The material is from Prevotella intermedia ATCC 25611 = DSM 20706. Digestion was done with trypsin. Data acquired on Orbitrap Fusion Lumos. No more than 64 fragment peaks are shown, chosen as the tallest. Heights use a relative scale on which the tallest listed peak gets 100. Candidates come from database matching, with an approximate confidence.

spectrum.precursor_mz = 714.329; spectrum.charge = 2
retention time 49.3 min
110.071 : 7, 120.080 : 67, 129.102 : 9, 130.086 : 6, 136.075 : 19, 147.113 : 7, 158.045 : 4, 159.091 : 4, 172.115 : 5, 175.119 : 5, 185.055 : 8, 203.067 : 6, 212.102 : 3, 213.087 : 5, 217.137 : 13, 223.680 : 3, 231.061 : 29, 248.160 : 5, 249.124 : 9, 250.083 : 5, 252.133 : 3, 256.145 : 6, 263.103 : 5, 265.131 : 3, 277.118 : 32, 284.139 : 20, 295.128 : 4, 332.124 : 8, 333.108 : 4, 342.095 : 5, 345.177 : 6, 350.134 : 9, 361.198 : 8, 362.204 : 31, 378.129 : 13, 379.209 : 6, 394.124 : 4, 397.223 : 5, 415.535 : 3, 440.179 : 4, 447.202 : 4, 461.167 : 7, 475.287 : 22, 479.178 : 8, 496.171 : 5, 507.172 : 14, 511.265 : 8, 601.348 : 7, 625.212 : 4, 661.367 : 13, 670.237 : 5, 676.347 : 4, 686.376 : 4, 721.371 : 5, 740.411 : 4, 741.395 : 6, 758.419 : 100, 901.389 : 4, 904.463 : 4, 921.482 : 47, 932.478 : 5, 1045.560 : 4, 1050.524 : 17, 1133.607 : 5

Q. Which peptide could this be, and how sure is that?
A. DDFEYPWINTK (prob. 0.99)

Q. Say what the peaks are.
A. immonium F = 120.080 | y1-H2O = 129.102 | y1-NH3 = 130.086 | immonium Y = 136.075 | y1 = 147.113 | immonium W = 159.091 | a2 = 203.067 | b2 = 231.061 | y2 = 248.160 | internal-FE-CO = 249.124 | internal-PW-CO = 256.145 | internal-DF = 263.103 | internal-FE = 277.118 | internal-PW = 284.139 | y3-NH3 = 345.177 | a3 = 350.134 | y3 = 362.204 | b3 = 378.129 | internal-PWI = 397.223 | internal-FEY = 440.179 | internal-YPW = 447.202 | y4 = 475.287 | a4 = 479.178 | b4 = 507.172 | internal-PWIN = 511.265 | y5 = 661.367 | b5 = 670.237 | y6-H2O = 740.411 | y6-NH3 = 741.395 | y6 = 758.419 | y7-NH3 = 904.463 | y7 = 921.482 | y8 = 1050.524

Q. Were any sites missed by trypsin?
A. Zero.